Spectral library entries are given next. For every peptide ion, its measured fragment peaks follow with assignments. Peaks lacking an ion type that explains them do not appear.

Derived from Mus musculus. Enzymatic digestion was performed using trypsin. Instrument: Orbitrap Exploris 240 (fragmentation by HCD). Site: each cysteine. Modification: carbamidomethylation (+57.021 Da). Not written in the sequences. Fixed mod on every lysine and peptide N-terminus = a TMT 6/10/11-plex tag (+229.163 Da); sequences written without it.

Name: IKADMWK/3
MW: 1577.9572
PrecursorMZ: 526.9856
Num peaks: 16
159.089 9 immonium W
230.166 85 intact tag
315.254 16 a1
343.249 17 b1
350.754 10 b2++
376.270 32 y1
443.785 100 b4++
509.304 15 b5++
544.321 7 KAD internal
562.346 28 y2
602.342 8 b6++
618.853 22 y6++
693.384 53 y3
808.407 14 y4
879.444 22 y5
886.561 19 b4
Match confidence: high

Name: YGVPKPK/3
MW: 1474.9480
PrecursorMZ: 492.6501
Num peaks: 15
136.074 12 immonium Y
230.166 80 intact tag
365.233 12 a1
376.270 13 y1
393.228 15 b1
450.248 36 b2
455.311 18 y2-H2O
464.316 69 y4++
473.321 100 y2
502.313 14 b5++
513.850 7 y5++
521.321 36 a3
542.361 21 y6++
549.315 57 b3
927.627 27 y4
Match confidence: high

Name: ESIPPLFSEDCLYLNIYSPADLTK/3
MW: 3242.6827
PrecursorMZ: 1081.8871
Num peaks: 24
120.079 20 immonium F
133.041 9 immonium C(cam)
136.074 13 immonium Y
228.130 9 LN internal
230.166 11 intact tag
359.204 7 b1
376.270 17 y1
446.237 29 b2
455.257 8 PPLF internal
477.316 18 y2
531.327 15 a3
541.309 8 b3-H2O
559.320 100 b3
590.398 24 y3
656.371 9 b4
705.421 9 y4
866.503 47 b6
873.509 37 y6
960.545 22 y7
1013.571 21 b7
1123.603 20 y8
1124.605 24 y8 isotope
1344.679 9 b10
1350.727 9 y10
Match confidence: high

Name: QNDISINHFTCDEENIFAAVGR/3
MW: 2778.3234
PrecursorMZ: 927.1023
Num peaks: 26
110.070 100 immonium H
120.079 13 immonium F
175.116 10 y1
230.166 10 intact tag
232.137 11 y2
402.238 8 y4
473.275 7 y5
576.294 10 b8++
587.289 55 b3
620.340 16 y6
700.371 39 b4
733.421 7 y7
769.392 24 b5-H2O
787.402 61 b5
847.462 11 y8
872.490 8 a6
900.486 25 b6
902.393 7 b13++
976.503 13 y9
997.496 8 b7-NH3
1014.524 76 b7
1105.543 28 y10
1220.573 9 y11
1380.606 19 y12
1481.645 40 y13
1628.704 17 y14
Match confidence: high

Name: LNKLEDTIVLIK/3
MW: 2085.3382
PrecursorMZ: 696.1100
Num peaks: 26
230.166 55 intact tag
315.253 6 a1
343.249 11 b1
376.270 48 y1
407.775 10 b3++
457.290 6 b2
464.316 7 b4++
489.352 47 y2
528.836 17 b5++
586.349 100 b6++
602.434 54 y3
627.866 14 b7-H2O++
636.872 66 b7++
684.407 8 b8-H2O++
690.440 5 parent-NH3+++
693.412 45 b8++
701.500 39 y4
742.946 36 b9++
799.487 12 b10++
814.590 8 y5
872.539 6 y11++
873.038 8 y11++ isotope
915.628 18 y6
1030.653 6 y7
1171.690 10 b6
1272.738 8 b7
Match confidence: high